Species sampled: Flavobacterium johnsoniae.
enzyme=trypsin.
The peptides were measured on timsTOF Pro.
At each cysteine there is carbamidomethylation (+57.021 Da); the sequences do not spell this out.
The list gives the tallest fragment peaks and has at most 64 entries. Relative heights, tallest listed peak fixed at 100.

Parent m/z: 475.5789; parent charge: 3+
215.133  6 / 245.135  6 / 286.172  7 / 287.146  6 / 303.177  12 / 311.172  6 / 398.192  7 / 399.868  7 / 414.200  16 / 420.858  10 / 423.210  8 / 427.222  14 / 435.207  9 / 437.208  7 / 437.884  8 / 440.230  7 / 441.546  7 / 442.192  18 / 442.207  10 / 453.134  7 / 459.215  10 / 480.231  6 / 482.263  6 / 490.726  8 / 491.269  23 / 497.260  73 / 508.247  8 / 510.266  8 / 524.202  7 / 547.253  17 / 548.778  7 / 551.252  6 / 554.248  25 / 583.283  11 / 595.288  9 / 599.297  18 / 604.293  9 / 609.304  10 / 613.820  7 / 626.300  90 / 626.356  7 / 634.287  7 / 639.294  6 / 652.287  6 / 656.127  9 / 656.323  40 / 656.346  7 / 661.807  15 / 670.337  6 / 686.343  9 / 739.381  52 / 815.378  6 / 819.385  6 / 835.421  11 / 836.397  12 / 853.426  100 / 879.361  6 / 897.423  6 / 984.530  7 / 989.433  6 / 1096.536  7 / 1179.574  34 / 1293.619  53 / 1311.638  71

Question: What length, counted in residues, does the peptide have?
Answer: Peptide length = 12 residues.

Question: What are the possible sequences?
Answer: INTDKNIEGHQR
Estimated probability: 99%
Alternatives: none

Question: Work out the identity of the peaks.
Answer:
m/z 853.426: y7+
m/z 626.300: y5+
m/z 497.260: y4+
m/z 1311.638: y11+
m/z 1293.619: y11-H2O+
m/z 739.381: y6+
m/z 656.323: y11++
m/z 1179.574: y10-H2O+
m/z 491.269: y8++
m/z 599.297: y10++
m/z 414.200: internal-NIEG
m/z 427.222: y7++
m/z 303.177: y2+
m/z 836.397: y7-NH3+
m/z 835.421: y7-H2O+
m/z 686.343: b6+
m/z 423.210: y3-NH3+
m/z 437.884: y11+++
m/z 399.868: y10+++
m/z 1096.536: y9+
m/z 548.778: y9++
m/z 440.230: y3+
m/z 311.172: b3-H2O+
m/z 482.263: y8-H2O++
m/z 480.231: y4-NH3+